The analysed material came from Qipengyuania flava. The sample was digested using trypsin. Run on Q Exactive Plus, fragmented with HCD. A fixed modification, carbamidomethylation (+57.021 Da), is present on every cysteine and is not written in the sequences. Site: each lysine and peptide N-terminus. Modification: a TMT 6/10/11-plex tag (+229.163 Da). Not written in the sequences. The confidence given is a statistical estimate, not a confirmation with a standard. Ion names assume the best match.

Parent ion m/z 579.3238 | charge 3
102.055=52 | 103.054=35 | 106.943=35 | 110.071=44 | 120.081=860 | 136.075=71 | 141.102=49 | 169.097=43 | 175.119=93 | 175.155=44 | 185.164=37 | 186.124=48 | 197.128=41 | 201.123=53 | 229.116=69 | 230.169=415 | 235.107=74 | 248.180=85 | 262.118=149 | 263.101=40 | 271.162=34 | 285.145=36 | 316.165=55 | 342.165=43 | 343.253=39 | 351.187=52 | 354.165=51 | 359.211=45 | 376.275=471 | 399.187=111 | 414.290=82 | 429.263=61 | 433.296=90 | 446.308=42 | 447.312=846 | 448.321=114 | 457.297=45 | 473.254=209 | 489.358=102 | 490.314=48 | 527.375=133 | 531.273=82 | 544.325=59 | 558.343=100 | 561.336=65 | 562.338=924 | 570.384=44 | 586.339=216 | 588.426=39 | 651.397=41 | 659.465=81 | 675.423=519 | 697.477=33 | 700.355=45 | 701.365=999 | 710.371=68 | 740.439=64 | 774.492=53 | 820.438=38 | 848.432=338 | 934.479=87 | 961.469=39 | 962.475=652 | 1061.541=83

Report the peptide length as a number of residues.
A total of 11 residues.

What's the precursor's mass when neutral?
Take the m/z, subtract 1.00728, multiply what remains by 3, and you get 1734.950 Da.

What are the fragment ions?
mz,ion
376.275,y1 +K
447.312,y2 +A
562.338,y3 +D
675.423,y4 +L
774.492,y5 +V
359.211,b1 +E
473.254,b2 +N
586.339,b3 +I
701.365,b4 +D
848.432,b5 +F
962.475,b6 +N
1061.541,b7 +V
544.325,y3-H2O
558.343,a3
820.438,a5
934.479,a6
201.123,internal ID-CO
229.116,internal ID
235.107,internal DF-CO
262.118,internal FN
263.101,internal DF
102.055,imm(E)
120.081,imm(F)
230.169,tag ion

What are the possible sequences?
  ENIDFNVLDAK, near certain